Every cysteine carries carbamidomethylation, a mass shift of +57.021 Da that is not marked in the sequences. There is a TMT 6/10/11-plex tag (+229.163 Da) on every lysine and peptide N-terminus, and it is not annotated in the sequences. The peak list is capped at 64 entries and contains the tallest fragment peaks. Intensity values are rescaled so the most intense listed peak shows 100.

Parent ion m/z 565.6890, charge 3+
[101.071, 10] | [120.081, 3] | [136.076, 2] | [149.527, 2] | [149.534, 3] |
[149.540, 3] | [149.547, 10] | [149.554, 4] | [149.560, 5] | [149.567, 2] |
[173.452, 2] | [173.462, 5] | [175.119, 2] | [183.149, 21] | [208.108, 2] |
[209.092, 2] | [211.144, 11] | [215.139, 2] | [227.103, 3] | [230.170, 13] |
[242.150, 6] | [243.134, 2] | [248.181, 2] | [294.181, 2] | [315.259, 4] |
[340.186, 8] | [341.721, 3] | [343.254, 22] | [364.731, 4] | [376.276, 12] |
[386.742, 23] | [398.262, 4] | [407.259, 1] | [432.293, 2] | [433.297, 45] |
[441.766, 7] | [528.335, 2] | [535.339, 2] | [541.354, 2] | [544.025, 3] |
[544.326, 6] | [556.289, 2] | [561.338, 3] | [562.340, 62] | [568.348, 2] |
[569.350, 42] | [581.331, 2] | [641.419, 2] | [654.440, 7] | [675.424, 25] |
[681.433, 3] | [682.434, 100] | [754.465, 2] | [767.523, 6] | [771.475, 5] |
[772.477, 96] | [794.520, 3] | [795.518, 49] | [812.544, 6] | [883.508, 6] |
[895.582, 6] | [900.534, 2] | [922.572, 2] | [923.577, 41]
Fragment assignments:
ion	m/z
y1 +K	376.276
y2 +G	433.297
y3 +E	562.340
y4 +L	675.424
y5 +P	772.477
y5++	386.742
y6 +Q	900.534
b1 +L	343.254
b3 +PE	569.350
b4 +L	682.434
b5 +L	795.518
b6 +Q	923.577
y3-H2O	544.326
y5-H2O	754.465
y6-NH3	883.508
y6-H2O++	441.766
a1	315.259
a3	541.354
a4	654.440
a5	767.523
a6	895.582
int. PL-CO	183.149
int. PE-H2O	209.092
int. PL	211.144
int. EL-CO	215.139
int. PE	227.103
int. LQ	242.150
int. EL	243.134
int. PEL	340.186
int. PELLQ	581.331
imm Q	101.071
intact tag	230.170
Best candidate: LPELLQPLEGK (prob. 0.99)
PTMs: only the fixed ones | Calculated mass: 1694.0384 Da | Cleavages seen: 9 of 10 | Organism: Homo sapiens | Observed mass: 1694.045 Da

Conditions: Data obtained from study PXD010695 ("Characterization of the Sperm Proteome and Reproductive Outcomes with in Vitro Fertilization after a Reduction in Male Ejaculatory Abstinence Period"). The origin of the sample is Homo sapiens. Sample conditions: material: sperm from semen; clinical group: normal. Digestion: trypsin. Note that the data were acquired on Orbitrap Fusion with HCD fragmentation.